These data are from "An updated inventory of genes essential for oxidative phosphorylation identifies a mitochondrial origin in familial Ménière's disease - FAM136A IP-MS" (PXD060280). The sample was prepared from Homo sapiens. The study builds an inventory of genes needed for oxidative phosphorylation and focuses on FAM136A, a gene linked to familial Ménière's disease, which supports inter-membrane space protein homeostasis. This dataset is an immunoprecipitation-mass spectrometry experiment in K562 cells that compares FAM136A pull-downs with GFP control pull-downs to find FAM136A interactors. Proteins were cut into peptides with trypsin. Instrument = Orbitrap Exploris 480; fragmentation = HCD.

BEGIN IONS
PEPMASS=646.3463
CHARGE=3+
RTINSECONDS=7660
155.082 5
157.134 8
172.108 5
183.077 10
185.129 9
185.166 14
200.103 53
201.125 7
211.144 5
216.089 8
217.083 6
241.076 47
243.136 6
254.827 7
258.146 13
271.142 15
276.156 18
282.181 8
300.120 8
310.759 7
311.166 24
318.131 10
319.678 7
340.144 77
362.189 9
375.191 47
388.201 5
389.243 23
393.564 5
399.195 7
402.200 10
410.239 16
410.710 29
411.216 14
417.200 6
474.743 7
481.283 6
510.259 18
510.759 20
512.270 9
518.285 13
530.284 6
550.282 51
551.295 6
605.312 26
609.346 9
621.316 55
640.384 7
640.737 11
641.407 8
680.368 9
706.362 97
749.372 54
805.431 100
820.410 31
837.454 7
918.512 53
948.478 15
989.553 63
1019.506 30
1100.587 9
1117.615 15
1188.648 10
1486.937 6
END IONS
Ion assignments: [(276.156, "y2 +EK"), (389.243, "y3 +L"), (518.285, "y4 +E"), (605.312, "y5 +S"), (706.362, "y6 +T"), (805.431, "y7 +V"), (918.512, "y8 +L"), (989.553, "y9 +A"), (1117.615, "y10 +Q"), (1188.648, "y11 +A"), (241.076, "b2 +CH"), (340.144, "b3 +V"), (550.282, "b5 +PL"), (621.316, "b6 +A"), (311.166, "b6++"), (749.372, "b7 +Q"), (375.191, "b7++"), (820.410, "b8 +A"), (410.710, "b8++"), (948.478, "b9 +Q"), (474.743, "b9++"), (1019.506, "b10 +A"), (510.259, "b10++"), (258.146, "y2-H2O"), (1100.587, "y10-NH3"), (402.200, "b8-NH3++"), (157.134, "internal LA-CO"), (172.108, "internal AQ-CO"), (185.129, "internal LA"), (200.103, "internal AQ"), (201.125, "internal VT"), (211.144, "internal PL"), (217.083, "internal SE"), (243.136, "internal EL"), (271.142, "internal AQA"), (282.181, "internal PLA"), (300.120, "internal TSE-H2O"), (318.131, "internal TSE"), (410.239, "internal PLAQ"), (417.200, "internal VTSE"), (510.759, "b10++ iso1")]
What it could be:
- CHVPLAQAQALVTSELEK (prob. 0.99)
PTMs: none
Chemical formula: C84H141N23O27S
Matched intensity: 86%
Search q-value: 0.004
From protein: Protein FAM136A (FAM136A, Q96C01)
Location: 57-74
Organism: Homo sapiens
Measured neutral mass: 1936.017 Da